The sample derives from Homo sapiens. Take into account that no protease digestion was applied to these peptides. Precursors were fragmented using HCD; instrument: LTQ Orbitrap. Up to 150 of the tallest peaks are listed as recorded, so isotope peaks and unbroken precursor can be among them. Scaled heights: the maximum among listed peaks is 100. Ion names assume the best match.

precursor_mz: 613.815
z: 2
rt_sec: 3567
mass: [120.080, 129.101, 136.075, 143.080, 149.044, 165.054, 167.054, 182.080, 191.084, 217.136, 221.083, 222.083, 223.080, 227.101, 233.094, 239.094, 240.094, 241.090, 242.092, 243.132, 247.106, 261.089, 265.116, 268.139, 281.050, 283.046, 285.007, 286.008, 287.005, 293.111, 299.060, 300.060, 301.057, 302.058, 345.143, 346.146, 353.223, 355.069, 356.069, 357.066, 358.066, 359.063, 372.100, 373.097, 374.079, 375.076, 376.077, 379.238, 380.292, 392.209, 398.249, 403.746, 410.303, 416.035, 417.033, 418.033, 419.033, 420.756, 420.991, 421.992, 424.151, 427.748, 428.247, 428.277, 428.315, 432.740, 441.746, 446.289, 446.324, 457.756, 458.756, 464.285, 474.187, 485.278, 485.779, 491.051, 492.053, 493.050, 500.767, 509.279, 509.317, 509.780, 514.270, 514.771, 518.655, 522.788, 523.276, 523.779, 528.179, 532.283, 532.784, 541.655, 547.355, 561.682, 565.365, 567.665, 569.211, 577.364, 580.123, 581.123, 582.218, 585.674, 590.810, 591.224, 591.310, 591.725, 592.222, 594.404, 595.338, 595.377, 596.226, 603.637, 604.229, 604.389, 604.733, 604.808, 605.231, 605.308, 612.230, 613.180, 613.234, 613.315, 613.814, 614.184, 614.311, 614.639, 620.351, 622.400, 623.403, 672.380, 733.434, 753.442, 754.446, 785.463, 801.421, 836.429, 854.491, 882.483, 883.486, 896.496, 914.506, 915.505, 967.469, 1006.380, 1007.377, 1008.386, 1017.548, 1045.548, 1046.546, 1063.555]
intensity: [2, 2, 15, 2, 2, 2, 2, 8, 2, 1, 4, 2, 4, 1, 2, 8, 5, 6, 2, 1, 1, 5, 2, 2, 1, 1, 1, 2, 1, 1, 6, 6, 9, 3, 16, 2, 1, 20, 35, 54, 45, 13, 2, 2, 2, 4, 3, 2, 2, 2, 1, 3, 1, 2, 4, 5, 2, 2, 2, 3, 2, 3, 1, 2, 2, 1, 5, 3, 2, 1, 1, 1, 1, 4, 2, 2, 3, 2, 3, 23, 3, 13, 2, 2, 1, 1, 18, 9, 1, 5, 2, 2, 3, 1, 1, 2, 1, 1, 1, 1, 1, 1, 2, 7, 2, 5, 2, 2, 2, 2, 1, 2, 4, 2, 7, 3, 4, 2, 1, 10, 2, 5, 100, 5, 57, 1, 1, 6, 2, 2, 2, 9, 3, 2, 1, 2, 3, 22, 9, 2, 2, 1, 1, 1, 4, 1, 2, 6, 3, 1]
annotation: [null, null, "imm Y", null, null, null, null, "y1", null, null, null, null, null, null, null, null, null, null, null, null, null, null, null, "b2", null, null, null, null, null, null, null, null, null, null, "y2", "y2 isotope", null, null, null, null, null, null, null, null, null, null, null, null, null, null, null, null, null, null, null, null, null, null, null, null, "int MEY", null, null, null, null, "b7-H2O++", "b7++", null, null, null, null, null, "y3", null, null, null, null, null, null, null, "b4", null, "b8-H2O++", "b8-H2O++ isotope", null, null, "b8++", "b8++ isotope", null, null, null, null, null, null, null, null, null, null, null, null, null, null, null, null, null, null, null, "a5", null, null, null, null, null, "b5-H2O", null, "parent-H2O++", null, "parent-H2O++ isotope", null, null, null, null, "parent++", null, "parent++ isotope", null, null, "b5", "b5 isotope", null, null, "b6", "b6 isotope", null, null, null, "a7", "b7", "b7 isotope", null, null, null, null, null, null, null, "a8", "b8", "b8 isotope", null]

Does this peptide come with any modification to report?
Yes: cyclisation to pyroglutamate on the N-terminus.

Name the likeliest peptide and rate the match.
[Gln->pyro-Glu]-QRLKIMEYY (prob. 99%)

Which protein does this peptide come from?
V-type proton ATPase subunit E 1 (ATP6V1E1, P36543), residues 49 to 57; number of other genes with the same peptide: 1.

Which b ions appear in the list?
b2, b4, b5, b6, b7 and b8.

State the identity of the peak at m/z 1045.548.
m/z 1045.548: b8, the first 8 residues (QRLKIMEY), charge 1+.

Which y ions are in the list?
y1, y2 and y3.